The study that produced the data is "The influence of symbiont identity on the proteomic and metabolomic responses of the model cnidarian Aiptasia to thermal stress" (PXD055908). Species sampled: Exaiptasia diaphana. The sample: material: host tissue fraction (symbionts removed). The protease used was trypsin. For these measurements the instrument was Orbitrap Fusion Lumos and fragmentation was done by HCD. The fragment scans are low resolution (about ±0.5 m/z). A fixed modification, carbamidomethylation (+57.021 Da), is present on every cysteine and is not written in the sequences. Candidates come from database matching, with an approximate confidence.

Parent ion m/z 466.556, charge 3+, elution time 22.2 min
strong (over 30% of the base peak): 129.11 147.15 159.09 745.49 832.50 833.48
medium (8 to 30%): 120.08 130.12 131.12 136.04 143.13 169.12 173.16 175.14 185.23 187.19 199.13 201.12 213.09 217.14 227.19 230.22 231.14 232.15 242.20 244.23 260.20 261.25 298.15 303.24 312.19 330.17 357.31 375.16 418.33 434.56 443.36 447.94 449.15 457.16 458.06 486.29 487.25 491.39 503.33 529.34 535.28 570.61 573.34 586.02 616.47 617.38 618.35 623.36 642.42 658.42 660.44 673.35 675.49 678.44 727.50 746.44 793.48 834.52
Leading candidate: EEGTSTDFIDKR (probable)
Elemental formula: C58H92N16O24 | Monoisotopic mass: 1396.6470 Da | Matched intensity: 11% | Bonds covered: 6 of 11 | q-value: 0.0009 | Protein: Sorting nexin-2 (A0A913Y7U5) | Precursor neutral mass: 1396.646 Da | Order not fixed by the main ion series: G3-S5, F8-I9, D10-K11
What each peak is:
120.08 → immonium F
175.14 → y_1
298.15 → b_3-18
303.24 → y_2 or b_6^2
418.33 → y_3
447.94 → y_7^2
570.61 → y_10^2
678.44 → y_5
793.48 → y_6